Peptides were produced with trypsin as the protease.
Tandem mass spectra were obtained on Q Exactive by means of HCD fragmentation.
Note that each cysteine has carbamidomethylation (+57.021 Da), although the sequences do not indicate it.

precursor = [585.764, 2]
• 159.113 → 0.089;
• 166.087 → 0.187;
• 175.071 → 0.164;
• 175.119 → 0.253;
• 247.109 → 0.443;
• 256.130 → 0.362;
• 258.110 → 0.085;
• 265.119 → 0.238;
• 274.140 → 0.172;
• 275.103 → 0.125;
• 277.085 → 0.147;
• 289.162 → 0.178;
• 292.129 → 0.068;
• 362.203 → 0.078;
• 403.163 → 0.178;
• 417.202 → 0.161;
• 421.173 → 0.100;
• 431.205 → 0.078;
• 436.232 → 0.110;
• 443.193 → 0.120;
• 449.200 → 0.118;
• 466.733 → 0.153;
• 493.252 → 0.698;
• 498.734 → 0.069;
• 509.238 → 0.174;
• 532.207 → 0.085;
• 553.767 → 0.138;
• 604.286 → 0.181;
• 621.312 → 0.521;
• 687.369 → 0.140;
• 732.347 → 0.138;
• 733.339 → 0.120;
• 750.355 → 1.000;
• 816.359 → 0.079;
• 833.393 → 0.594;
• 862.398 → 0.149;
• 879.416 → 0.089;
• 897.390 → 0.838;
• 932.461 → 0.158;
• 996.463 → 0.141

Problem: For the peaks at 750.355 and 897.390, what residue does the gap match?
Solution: With a residue mass of 147.035, methionine (M) with oxidation matches the gap of 147.035.

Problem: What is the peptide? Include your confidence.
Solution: {"SSVM[+15.9949]EQGFNR": 0.99}

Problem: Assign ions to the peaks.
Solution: y1 (175.119), y2 (289.162), y3 (436.232), y4 (493.252), y5 (621.312), y6 (750.355), y7 (897.390), y7^2 (449.200), y8 (996.463), y8^2 (498.734), b2 (175.071), b3 (274.140), b4 (421.173), y5-NH3 (604.286), y6-H2O (732.347), y7-CH4SO (833.393), y7-CH4SO^2 (417.202), y8-CH4SO (932.461), y8-CH4SO^2 (466.733), b3-H2O (256.130), b4-H2O (403.163), b5-H2O (532.207), parent-CH4SO^2 (553.767), internal EQ (258.110), internal M[+15.9949]E (277.085)